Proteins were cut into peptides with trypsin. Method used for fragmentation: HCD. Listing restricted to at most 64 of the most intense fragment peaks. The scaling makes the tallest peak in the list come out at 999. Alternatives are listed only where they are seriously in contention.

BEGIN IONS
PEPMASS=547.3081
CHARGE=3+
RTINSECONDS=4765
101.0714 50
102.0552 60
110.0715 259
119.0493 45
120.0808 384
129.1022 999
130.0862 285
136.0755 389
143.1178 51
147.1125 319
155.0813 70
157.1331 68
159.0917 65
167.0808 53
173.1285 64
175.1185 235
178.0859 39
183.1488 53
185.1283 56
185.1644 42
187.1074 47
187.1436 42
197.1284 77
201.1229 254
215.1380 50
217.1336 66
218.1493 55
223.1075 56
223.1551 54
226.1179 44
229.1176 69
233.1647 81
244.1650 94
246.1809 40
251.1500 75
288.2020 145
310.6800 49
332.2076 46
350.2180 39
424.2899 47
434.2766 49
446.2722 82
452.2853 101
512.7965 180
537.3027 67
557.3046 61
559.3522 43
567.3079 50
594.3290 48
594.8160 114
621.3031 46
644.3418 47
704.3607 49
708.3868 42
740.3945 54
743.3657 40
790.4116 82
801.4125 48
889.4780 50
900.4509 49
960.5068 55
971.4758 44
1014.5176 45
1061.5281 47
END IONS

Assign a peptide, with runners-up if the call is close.
[-17.0265]-QLKVDLAVTRDEAAK, probability 99%

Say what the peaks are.
101.0714 imm(Q) | 102.0552 imm(E) | 129.1022 y1-H2O | 130.0862 y1-NH3 | 147.1125 y1 | 197.1284 a2 | 201.1229 y2-NH3 | 218.1493 y2 | 424.2899 a4 | 434.2766 b4-H2O | 452.2853 b4 | 537.3027 y10(2+) | 567.3079 b5 | 594.8160 y11(2+) | 644.3418 y12(2+) | 708.3868 y13(2+) | 790.4116 y7 | 889.4780 y8 | 960.5068 y9

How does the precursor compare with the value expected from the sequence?
By calculation the m/z is 547.3053, which means an error of +5.1 ppm.

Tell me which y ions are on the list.
y1, y2, y7, y8, y9, y10, y11, y12 and y13.

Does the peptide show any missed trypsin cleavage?
2, located after K3 and R10.

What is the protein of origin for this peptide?
RNA-binding protein 28 (RBM28, Q9NW13), residues 411 to 425.